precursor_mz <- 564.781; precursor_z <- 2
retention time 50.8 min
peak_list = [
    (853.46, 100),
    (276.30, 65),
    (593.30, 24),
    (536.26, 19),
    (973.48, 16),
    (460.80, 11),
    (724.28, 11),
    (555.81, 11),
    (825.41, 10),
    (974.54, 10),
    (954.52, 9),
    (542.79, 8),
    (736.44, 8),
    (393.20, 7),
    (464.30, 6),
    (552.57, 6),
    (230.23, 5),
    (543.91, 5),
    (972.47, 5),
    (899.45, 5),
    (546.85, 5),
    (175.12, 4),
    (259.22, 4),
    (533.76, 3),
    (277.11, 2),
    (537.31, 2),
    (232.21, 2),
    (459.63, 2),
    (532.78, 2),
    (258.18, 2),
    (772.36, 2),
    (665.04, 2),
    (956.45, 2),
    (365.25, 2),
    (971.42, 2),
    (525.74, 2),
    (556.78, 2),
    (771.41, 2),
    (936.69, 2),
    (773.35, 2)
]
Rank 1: [TMT6plex]-YAEMETR [0.99]
Modified residues: a TMT 6/10/11-plex tag on the N-terminus
From protein: Uncharacterized protein (PAPYR_11591, A0ABQ8U3E5)
Location: 113-119
Organism: Paratrimastix pyriformis
Matched peaks: b5 at 853.46, y2 at 276.30, b3 at 593.30, y4 at 536.26, b4 at 724.28, precursor-H2O^2+ at 555.81, a5 at 825.41, b6 at 954.52, y6 at 736.44, b1 at 393.20, b2 at 464.30, y1 at 175.12, y2-NH3 at 259.22, y4 13C at 537.31, y2-H2O at 258.18, a1 at 365.25

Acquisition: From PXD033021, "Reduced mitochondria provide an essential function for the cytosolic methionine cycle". Sampled organism(s): Paratrimastix pyriformis. Differential centrifugation fractions (9 pellets plus cytosol); SP3 trypsin digestion; TMT10plex labelling; pooled and high-pH reversed-phase fractionated into 8 fractions; nanoLC on 50 cm EASY-Spray column, Orbitrap Fusion SPS-MS3. The sample: material: cells; tmt channels: differential centrifugation subcellular fractions (LOPIT). The protease used was trypsin. Peptides were fragmented with CID and the spectra were recorded on Orbitrap Fusion. MS2 resolution: low (0.5 m/z tolerance).